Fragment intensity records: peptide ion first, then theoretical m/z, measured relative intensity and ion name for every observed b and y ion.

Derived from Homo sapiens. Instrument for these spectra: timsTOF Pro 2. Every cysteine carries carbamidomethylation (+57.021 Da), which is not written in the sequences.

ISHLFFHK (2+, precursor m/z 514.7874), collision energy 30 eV
284.172 (6807) [y2]
338.182 (5264) [b3]
431.240 (10000) [y3]
578.309 (5479) [y4]
598.335 (6328) [b5]
691.393 (6860) [y5]
745.403 (3618) [b6]
828.452 (7339) [y6]
915.484 (8989) [y7]

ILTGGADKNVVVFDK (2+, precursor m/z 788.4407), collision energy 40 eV
227.175 (4265) [b2]
409.208 (10000) [y3]
508.277 (4780) [y4]
607.345 (6470) [y5]
706.413 (6987) [y6]
756.425 (5366) [b8]
820.456 (8750) [y7]
870.468 (5366) [b9]
948.551 (5000) [y8]
969.536 (7500) [b10]
1068.605 (6543) [b11]
1167.673 (4631) [b12]
1191.637 (6763) [y11]
1248.658 (6543) [y12]
1314.742 (3970) [b13]
1349.706 (6104) [y13]

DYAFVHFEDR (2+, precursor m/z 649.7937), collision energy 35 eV
279.098 (1122) [b2]
290.146 (1595) [y2]
350.135 (6870) [b3]
419.188 (4314) [y3]
497.203 (3916) [b4]
566.257 (3342) [y4]
596.271 (1870) [b5]
703.316 (10000) [y5]
733.330 (2842) [b6]
802.384 (8965) [y6]
880.399 (861) [b7]
949.453 (3342) [y7]
1009.441 (399) [b8]
1020.490 (898) [y8]
1124.468 (786) [b9]
1183.553 (985) [y9]

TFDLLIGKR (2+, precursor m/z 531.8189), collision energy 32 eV
303.214 (5479) [y2]
360.235 (7100) [y3]
364.150 (2074) [b3]
473.319 (10000) [y4]
477.234 (7393) [b4]
586.404 (3643) [y5]
590.318 (2181) [b5]
699.488 (2632) [y6]
814.515 (3564) [y7]
961.583 (2313) [y8]

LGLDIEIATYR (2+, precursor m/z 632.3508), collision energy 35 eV
284.197 (3030) [b3]
338.182 (7373) [y2]
399.224 (9346) [b4]
439.230 (5757) [y3]
510.267 (10000) [y4]
512.308 (3384) [b5]
623.351 (6665) [y5]
641.350 (1262) [b6]
752.394 (7881) [y6]
825.472 (7578) [b8]
865.478 (9897) [y7]
980.505 (3635) [y8]
1093.589 (7476) [y9]
1150.610 (3635) [y10]

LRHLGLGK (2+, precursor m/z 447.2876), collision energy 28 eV
374.240 (10000) [y4]
407.251 (1333) [b3]
520.335 (7271) [b4]
577.357 (4121) [b5]
624.383 (7212) [y6]
690.441 (5879) [b6]
747.462 (6060) [b7]

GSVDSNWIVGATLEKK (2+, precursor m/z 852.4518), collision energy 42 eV
359.156 (6064) [b4]
404.250 (1243) [y3]
446.188 (6685) [b5]
517.334 (6011) [y4]
618.382 (8081) [y5]
746.310 (4456) [b7]
746.441 (6426) [y7]
845.509 (10000) [y8]
859.394 (5024) [b8]
958.463 (5132) [b9]
958.593 (4561) [y9]
1015.484 (4819) [b10]
1144.672 (6475) [y10]
1429.696 (3367) [b14]

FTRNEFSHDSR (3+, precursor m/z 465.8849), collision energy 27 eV
262.151 (5537) [y2]
324.659 (4636) [b5++]
374.672 (10000) [y6++]
377.178 (1833) [y3]
514.237 (7197) [y4]
519.267 (4187) [b4]
567.752 (7061) [b9++]
601.269 (2527) [y5]
648.310 (2803) [b5]
748.337 (3911) [y6]
882.410 (3738) [b7]

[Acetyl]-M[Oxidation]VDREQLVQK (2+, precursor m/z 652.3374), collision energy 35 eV
487.324 (9648) [y4]
689.292 (8604) [b5]
744.425 (8042) [y6]
817.351 (2168) [b6]
930.435 (4824) [b7]
1015.553 (10000) [y8]
1029.503 (8462) [b8]
1157.562 (9858) [b9]

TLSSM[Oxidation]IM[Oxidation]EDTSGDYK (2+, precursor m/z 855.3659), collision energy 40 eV
482.225 (6357) [y4]
569.257 (1605) [y5]
649.323 (10000) [b6]
670.304 (4197) [y6]
914.374 (6792) [y8]
1061.409 (3765) [y9]
1141.475 (5493) [b10]
1174.493 (1666) [y10]
1400.556 (3147) [b13]

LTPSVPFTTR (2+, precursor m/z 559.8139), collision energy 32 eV
276.167 (3398) [y2]
377.214 (3845) [y3]
524.283 (4231) [y4]
621.336 (10000) [y5]
720.404 (3142) [y6]
807.436 (5640) [y7]
904.489 (8623) [y8]

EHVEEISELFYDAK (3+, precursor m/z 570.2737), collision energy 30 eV
333.177 (3357) [y3]
366.177 (4727) [b3]
477.214 (3459) [b8++]
495.220 (3494) [b4]
496.240 (2261) [y4]
624.262 (10000) [b5]
643.309 (3115) [y5]
737.346 (2739) [b6]
756.393 (1986) [y6]
824.378 (3938) [b7]
885.435 (5889) [y7]
953.421 (3494) [b8]
972.467 (2466) [y8]
1066.505 (3254) [b9]